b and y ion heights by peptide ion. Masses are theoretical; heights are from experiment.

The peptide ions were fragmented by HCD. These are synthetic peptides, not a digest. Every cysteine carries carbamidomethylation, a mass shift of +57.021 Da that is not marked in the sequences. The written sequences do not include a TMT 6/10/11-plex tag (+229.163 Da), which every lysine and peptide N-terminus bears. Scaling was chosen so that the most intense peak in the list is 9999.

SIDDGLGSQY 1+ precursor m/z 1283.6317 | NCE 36
BEGIN PEAKS
- 317.202 (4799) [b1]
- 430.286 (1800) [b2]
- 545.313 (5600) [b3]
- 660.340 (9999) [b4]
- 717.362 (5800) [b5]
- 830.446 (2199) [b6]
- 887.467 (2199) [b7]
- 974.499 (1000) [b8]
- 1102.558 (500) [b9]
END PEAKS

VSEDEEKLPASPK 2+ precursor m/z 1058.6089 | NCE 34
BEGIN PEAKS
- 329.239 (2099) [b1]
- 376.276 (1500) [y1]
- 416.271 (700) [b2]
- 473.328 (9901) [y2]
- 545.313 (1000) [b3]
- 560.361 (3000) [y3]
- 599.900 (1200) [y7++]
- 631.398 (600) [y4]
- 638.345 (900) [b7++]
- 660.340 (3401) [b4]
- 664.421 (700) [y8++]
- 694.887 (1700) [b8++]
- 728.450 (9999) [y5]
- 728.942 (2500) [y9++]
- 743.414 (300) [b9++]
- 778.932 (900) [b10++]
- 786.456 (500) [y10++]
- 789.383 (700) [b5]
- 822.448 (1200) [b11++]
- 841.534 (1600) [y6]
- 850.977 (100) [y11++]
- 894.493 (600) [y12++]
- 918.425 (1100) [b6]
- 1198.792 (300) [y7]
- 1275.683 (1999) [b7]
- 1327.835 (200) [y8]
- 1388.767 (1600) [b8]
- 1456.878 (200) [y9]
- 1556.857 (200) [b10]
- 1643.889 (300) [b11]
END PEAKS

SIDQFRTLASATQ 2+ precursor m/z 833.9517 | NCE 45
BEGIN PEAKS
- 147.076 (4599) [y1]
- 248.124 (2400) [y2]
- 317.202 (5898) [b1]
- 430.286 (2400) [b2]
- 488.774 (800) [b6++]
- 539.298 (300) [b7++]
- 545.313 (9999) [b3]
- 595.840 (200) [b8++]
- 673.372 (5200) [b4]
- 674.875 (400) [b10++]
- 820.440 (1999) [b5]
- 847.463 (700) [y8]
- 976.541 (300) [b6]
- 994.532 (1000) [y9]
- 1077.589 (200) [b7]
- 1122.590 (1100) [y10]
- 1237.617 (200) [y11]
END PEAKS

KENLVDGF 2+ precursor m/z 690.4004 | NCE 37
BEGIN PEAKS
- 166.086 (700) [y1]
- 223.108 (500) [y2]
- 338.135 (100) [y3]
- 472.302 (6298) [b4++]
- 521.837 (2900) [b5++]
- 579.350 (9999) [b6++]
- 587.428 (500) [b1]
- 607.861 (1200) [b7++]
- 716.471 (400) [b2]
- 830.514 (1200) [b3]
- 943.598 (700) [b4]
- 1042.666 (200) [b5]
- 1157.693 (200) [b6]
END PEAKS

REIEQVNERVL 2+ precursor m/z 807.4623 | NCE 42
BEGIN PEAKS
- 132.102 (750) [y1]
- 231.170 (2250) [y2]
- 386.271 (7372) [b1]
- 387.271 (9750) [y3]
- 443.253 (9999) [b5++]
- 492.787 (3625) [b6++]
- 515.314 (2624) [b2]
- 516.314 (2375) [y4]
- 549.809 (8500) [b7++]
- 550.309 (3750) [y9++]
- 614.330 (7250) [b8++]
- 614.830 (2624) [y10++]
- 628.398 (1625) [b3]
- 630.357 (2624) [y5]
- 692.381 (7123) [b9++]
- 729.425 (4499) [y6]
- 741.915 (1250) [b10++]
- 757.441 (7250) [b4]
- 857.484 (6874) [y7]
- 885.499 (5375) [b5]
- 984.568 (2624) [b6]
- 986.527 (3000) [y8]
- 1098.610 (3125) [b7]
- 1099.611 (4751) [y9]
- 1227.653 (3501) [b8]
- 1228.653 (7499) [y10]
END PEAKS

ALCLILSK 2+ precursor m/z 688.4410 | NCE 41
BEGIN PEAKS
- 301.207 (9999) [b1]
- 376.276 (3701) [y1]
- 414.291 (4899) [b2]
- 463.308 (5600) [y2]
- 574.322 (8500) [b3]
- 576.392 (4699) [y3]
- 687.406 (6000) [b4]
- 689.476 (2300) [y4]
- 800.490 (3401) [b5]
- 802.560 (900) [y5]
- 913.574 (1000) [b6]
- 962.591 (900) [y6]
- 1000.606 (300) [b7]
- 1075.675 (500) [y7]
END PEAKS

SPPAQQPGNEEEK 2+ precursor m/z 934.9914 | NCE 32
BEGIN PEAKS
- 317.202 (3000) [b1]
- 376.276 (1000) [y1]
- 414.255 (200) [b2]
- 505.318 (800) [y2]
- 582.345 (500) [b4]
- 634.361 (600) [y3]
- 710.403 (700) [b5]
- 728.367 (300) [y11++]
- 763.404 (300) [y4]
- 776.894 (9999) [y12++]
- 838.462 (1999) [b6]
- 877.446 (100) [y5]
- 1031.521 (3899) [y7]
- 1106.579 (100) [b9]
- 1159.579 (400) [y8]
- 1235.622 (300) [b10]
- 1287.638 (300) [y9]
- 1358.675 (300) [y10]
- 1364.664 (200) [b11]
- 1455.728 (400) [y11]
- 1493.707 (300) [b12]
- 1552.781 (1300) [y12]
END PEAKS

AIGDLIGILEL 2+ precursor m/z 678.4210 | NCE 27
BEGIN PEAKS
- 132.102 (300) [y1]
- 261.145 (1100) [y2]
- 374.229 (1700) [y3]
- 414.291 (400) [b2]
- 544.334 (200) [y5]
- 586.340 (600) [b4]
- 657.418 (100) [y6]
- 699.424 (1800) [b5]
- 812.508 (3401) [b6]
- 869.529 (9999) [b7]
- 982.613 (6801) [b8]
- 1095.698 (2400) [b9]
- 1224.740 (200) [b10]
END PEAKS

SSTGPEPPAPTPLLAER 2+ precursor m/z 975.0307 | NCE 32
BEGIN PEAKS
- 175.119 (2700) [y1]
- 304.162 (300) [y2]
- 317.202 (2099) [b1]
- 375.199 (700) [y3]
- 404.234 (2099) [b2]
- 488.283 (500) [y4]
- 505.282 (2700) [b3]
- 562.303 (3300) [b4]
- 581.335 (1500) [y11++]
- 601.367 (100) [y5]
- 659.356 (400) [b5]
- 698.420 (1200) [y6]
- 788.399 (9999) [b6]
- 799.467 (200) [y7]
- 885.452 (1100) [b7]
- 896.520 (1999) [y8]
- 967.557 (600) [y9]
- 982.504 (200) [b8]
- 1053.541 (1999) [b9]
- 1064.610 (1400) [y10]
- 1161.663 (8700) [y11]
- 1251.642 (700) [b11]
- 1290.705 (200) [y12]
- 1387.758 (1000) [y13]
- 1444.779 (1100) [y14]
- 1461.779 (100) [b13]
- 1545.827 (400) [y15]
- 1632.859 (400) [y16]
- 1774.943 (300) [b16]
END PEAKS